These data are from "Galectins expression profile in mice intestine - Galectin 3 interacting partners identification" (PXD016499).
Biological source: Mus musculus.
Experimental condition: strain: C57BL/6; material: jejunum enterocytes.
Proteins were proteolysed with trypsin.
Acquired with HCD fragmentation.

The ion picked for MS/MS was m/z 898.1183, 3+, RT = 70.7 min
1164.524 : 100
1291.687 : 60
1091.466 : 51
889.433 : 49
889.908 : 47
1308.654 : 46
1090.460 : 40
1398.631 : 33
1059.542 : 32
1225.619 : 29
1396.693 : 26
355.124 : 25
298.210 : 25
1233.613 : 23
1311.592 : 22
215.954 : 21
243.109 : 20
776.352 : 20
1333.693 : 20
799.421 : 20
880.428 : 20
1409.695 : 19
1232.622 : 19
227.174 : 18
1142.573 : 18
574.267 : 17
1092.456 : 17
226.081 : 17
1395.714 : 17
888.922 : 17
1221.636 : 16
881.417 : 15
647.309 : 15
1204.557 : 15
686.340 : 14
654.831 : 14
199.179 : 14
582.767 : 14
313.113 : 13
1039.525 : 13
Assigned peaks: [(226.081, "b2-17"), (243.109, "b2"), (654.831, "y12(2+)"), (1039.525, "y9"), (1225.619, "y23(2+)"), (1308.654, "y12"), (1409.695, "y13")]
Possible peptides:
1) NQPGSTLTEILETPATGQQELEHAK, toss-up